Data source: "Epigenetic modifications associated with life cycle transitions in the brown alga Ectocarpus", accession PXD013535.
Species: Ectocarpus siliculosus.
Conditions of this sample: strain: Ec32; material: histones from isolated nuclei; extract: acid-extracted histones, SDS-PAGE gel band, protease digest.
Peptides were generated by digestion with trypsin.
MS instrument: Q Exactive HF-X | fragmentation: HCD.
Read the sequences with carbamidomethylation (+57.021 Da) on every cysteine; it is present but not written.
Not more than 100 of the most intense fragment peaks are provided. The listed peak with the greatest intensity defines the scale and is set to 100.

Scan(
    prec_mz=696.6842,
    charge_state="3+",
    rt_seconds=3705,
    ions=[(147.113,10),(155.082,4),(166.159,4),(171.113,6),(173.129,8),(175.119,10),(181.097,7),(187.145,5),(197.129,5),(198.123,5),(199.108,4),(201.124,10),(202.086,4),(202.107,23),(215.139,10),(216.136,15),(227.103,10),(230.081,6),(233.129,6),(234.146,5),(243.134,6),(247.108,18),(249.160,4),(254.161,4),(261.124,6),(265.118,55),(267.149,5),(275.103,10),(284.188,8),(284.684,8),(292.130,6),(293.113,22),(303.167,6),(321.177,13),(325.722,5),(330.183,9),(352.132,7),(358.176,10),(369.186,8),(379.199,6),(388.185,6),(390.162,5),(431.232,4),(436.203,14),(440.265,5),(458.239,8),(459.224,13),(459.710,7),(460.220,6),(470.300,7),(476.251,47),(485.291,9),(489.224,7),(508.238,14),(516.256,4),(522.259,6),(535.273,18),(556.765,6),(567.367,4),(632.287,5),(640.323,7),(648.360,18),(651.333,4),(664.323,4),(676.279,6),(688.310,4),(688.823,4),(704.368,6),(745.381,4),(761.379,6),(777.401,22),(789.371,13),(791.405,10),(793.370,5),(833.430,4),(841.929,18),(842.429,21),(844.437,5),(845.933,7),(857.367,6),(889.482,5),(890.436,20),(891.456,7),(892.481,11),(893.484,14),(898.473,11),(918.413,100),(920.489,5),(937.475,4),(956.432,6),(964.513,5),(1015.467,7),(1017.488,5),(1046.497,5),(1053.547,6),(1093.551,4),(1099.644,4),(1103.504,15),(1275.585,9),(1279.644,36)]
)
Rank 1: EYLTSSKPEYLEIVN[+0.9840]SSK, near certain
PTMs: deamidation on N15 | Calculated monoisotopic mass: 2087.0310 Da | Intensity explained: 33% | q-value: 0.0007 | From protein: ATP synthase subunit alpha, chloroplastic (atpA, D1J797) | Position in protein: 461-478 | Order not shown by the fragments: E1-Y2, P8-E9, Y10-L11
Peak annotations: y1 = 147.113; y2-18 = 216.136; y2 = 234.146; a2 = 265.118; b2-18 = 275.103; b2 = 293.113; y3-18 = 303.167; y3 = 321.177; b3-18 = 388.185; y4 = 436.203; y5 = 535.273; y11^2 = 640.323; y6 = 648.360; y12^2 = 704.368; internal-PEYLEI = 745.381; y7 = 777.401; y14^2 = 791.405; y15^2 = 841.929; y15^2 13C = 842.429; y16^2 = 898.473; b9-18 = 1017.488; y9 = 1053.547; y11 = 1279.644